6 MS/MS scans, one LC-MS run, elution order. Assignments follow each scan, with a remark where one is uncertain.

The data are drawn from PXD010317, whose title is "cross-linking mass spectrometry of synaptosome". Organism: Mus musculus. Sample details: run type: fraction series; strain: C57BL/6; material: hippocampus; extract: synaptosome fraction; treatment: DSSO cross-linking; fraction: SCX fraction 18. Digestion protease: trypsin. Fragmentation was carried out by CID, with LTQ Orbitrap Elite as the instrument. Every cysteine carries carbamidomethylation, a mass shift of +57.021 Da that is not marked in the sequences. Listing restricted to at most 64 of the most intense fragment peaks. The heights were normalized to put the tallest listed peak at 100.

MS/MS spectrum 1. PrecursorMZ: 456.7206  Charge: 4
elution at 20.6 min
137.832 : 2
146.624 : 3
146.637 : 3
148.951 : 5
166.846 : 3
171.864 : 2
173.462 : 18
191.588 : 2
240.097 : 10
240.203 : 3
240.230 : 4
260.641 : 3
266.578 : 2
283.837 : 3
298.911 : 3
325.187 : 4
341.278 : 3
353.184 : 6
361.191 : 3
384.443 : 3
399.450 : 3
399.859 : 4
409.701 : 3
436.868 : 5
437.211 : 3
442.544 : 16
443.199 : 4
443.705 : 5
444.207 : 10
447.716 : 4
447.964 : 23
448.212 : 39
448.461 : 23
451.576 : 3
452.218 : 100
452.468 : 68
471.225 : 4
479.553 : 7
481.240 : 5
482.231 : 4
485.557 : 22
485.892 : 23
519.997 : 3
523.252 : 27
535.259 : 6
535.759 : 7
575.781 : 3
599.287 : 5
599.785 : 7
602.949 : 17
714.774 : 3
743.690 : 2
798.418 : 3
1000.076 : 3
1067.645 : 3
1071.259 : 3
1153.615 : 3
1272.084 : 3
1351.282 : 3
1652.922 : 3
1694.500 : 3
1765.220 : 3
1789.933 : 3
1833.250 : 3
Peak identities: none made
Interpretation: no peptide assigned

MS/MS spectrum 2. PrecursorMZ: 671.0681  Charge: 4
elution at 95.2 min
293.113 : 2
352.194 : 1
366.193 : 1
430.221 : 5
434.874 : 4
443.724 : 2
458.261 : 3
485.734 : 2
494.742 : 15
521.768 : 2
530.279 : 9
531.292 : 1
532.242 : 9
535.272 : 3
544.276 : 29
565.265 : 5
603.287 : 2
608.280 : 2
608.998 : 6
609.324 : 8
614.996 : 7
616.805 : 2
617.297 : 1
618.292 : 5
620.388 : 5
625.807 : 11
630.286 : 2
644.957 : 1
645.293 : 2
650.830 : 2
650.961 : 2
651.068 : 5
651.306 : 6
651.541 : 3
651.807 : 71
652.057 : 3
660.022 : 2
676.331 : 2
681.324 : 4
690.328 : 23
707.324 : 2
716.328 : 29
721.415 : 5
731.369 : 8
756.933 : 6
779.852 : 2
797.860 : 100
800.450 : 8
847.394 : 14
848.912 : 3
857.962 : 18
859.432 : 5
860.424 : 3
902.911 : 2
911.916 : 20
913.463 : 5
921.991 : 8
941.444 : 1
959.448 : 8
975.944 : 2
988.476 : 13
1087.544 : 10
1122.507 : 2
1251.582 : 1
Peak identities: 443.724 y8^2+; 651.807 y11^2+; 434.874 y11^3+; 716.328 y12^2+; 797.860 y13^2+; 532.242 y13^3+; 847.394 y14^2+; 565.265 y14^3+; 911.916 y15^2+; 608.280 y15^3+; 975.944 y16^2+; 650.961 y16^3+; 458.261 b4; 618.292 b5; 731.369 b6; 366.193 b6^2+; 859.432 b7; 430.221 b7^2+; 988.476 b8; 494.742 b8^2+; 1087.544 b9; 544.276 b9^2+; 625.807 b10^2+; 690.328 b11^2+; 707.324 y12-18^2+; 902.911 y15-18^2+; 485.734 b8-18^2+; 535.272 b9-18^2+; 616.805 b10-18^2+; 617.297 b10-17^2+; 681.324 b11-18^2+; 293.113 internal YE
Interpretation: KLSECLQEVYEPEW(+3.99)PGRDEANK
Est. probability: 40%

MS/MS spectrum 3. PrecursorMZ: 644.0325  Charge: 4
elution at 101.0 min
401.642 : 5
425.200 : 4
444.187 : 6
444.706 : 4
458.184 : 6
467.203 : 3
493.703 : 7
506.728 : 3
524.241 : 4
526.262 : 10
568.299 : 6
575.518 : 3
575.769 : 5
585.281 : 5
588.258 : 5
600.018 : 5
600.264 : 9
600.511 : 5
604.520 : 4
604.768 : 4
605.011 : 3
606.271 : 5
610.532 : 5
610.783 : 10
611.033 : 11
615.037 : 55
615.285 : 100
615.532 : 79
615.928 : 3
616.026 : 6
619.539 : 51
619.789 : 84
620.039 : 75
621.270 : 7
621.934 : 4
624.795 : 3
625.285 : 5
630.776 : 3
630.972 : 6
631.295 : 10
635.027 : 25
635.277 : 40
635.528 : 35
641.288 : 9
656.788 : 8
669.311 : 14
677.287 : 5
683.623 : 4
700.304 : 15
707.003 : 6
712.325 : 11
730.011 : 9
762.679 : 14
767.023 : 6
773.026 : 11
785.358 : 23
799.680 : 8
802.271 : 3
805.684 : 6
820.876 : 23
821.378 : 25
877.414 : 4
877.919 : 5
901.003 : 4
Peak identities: none made
Interpretation: no confident match

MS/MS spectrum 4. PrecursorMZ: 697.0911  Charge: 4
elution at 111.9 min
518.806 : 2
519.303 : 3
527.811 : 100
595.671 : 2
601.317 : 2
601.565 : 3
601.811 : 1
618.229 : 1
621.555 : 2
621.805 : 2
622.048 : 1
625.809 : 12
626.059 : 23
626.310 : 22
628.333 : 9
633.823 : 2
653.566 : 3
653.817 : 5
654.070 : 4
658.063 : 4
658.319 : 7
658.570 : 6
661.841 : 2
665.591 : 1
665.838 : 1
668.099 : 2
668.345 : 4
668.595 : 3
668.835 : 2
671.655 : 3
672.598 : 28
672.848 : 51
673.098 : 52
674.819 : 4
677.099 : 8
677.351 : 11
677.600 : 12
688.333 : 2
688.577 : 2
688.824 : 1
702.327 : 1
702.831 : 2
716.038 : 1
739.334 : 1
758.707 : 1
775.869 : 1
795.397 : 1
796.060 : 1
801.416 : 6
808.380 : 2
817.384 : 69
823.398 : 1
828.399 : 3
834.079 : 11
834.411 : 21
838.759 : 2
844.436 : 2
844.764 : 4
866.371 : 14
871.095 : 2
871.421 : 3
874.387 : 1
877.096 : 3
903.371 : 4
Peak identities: 527.811 y9^2+; 628.333 y15^3+; 758.707 y18^3+; 834.079 y20^3+; 625.809 y20^4+; 877.096 y21^3+; 903.371 b8; 702.327 b12^2+; 775.869 b13^2+; 866.371 b14^2+; 871.095 b22^3+; 518.806 y9-18^2+; 519.303 y9-17^2+; 817.384 b14-98^2+; 672.598 p-98^4+; 626.059 y20^4+ M+1; 626.310 y20^4+ M+2; 672.848 p-98^4+ M+1; 673.098 p-98^4+ M+2; 702.831 b12^2+ M+1; 834.411 y20^3+ M+1
Interpretation: GVEPEEFDRTSRFT(+79.97)PPAFIRPTR
Est. probability: 30%

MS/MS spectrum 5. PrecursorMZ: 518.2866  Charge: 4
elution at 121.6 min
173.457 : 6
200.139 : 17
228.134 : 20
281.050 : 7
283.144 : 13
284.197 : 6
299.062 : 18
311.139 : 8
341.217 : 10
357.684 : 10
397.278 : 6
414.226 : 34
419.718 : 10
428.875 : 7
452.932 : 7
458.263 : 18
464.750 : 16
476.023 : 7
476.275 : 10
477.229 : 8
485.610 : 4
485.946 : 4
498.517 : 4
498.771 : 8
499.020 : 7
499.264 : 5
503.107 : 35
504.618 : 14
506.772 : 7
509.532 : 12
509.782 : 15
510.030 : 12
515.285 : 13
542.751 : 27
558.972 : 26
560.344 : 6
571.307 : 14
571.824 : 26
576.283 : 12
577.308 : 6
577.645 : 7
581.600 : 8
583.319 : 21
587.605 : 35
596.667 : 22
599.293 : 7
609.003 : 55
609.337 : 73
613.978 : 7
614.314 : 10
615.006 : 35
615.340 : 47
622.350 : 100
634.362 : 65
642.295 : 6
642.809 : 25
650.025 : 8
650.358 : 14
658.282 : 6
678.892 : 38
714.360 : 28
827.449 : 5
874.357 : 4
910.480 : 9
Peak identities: none made
Interpretation: unidentified

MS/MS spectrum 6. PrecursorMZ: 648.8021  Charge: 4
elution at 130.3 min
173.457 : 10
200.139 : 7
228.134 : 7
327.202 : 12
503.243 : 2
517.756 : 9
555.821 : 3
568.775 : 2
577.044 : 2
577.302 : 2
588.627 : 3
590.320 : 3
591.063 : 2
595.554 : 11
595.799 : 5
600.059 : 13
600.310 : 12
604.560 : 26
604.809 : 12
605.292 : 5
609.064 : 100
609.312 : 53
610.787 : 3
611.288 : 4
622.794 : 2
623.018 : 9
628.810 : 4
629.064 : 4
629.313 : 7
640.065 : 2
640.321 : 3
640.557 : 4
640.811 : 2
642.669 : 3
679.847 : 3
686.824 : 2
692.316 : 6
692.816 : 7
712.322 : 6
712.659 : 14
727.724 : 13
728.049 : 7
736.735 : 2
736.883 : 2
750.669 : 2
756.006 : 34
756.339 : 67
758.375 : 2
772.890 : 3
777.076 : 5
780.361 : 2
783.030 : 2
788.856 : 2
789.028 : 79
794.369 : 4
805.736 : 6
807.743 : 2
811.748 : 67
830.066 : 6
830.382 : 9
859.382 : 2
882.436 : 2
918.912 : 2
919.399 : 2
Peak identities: 517.756 y8^2+; 610.787 y10^2+; 692.316 y11^2+; 794.369 y13^2+; 712.322 y17^3+; 756.006 y18^3+; 789.028 y19^3+; 228.134 b2; 327.202 b3; 503.243 b8^2+; 605.292 b10^2+; 686.824 b11^2+; 200.139 a2; 692.816 y11^2+ M+1; 756.339 y18^3+ M+1
Interpretation: NLVMFRN(+0.98)EGFYADPYLYHEGR
Est. probability: 30%